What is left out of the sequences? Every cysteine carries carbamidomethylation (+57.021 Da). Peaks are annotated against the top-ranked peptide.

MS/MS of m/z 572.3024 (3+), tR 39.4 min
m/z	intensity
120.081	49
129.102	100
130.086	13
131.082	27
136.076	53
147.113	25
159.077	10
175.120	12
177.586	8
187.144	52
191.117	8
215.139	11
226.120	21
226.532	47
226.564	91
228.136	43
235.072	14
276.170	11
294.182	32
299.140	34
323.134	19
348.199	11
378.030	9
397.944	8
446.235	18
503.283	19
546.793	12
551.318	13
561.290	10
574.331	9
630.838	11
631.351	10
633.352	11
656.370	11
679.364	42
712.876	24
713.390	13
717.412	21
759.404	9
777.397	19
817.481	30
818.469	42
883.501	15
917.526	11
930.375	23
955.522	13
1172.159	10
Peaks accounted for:
y1 +K: 147.11
y2 +F: 294.18
y5 +TGV: 551.32
y9: 955.52
y10^2+ +H: 546.79
y12^2+ +PA: 630.84
y13^2+ +P: 679.36
y1-H2O: 129.10
y1-NH3: 130.09
y2-H2O: 276.17
y6-NH3: 633.35
immonium F: 120.08
Suggested sequence: DNKPPAHSAFVTGVFK, probability 90%
Modifications: none
Formula: C79H119N21O22
Calculated mass: 1713.8839 Da
Precursor error: +0.9 ppm
Explained intensity: 30%
Backbone bonds with an ion: 7 of 15
Protein: Ubiquitin-like modifier-activating enzyme ATG7 (FOMPIDRAFT_1022889, S8EGC3)
Protein positions: 73-88
Measured neutral mass: 1713.885 Da

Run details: The sample is from Fomitopsis pinicola. The sample was digested using trypsin. MS instrument: Orbitrap Exploris 480.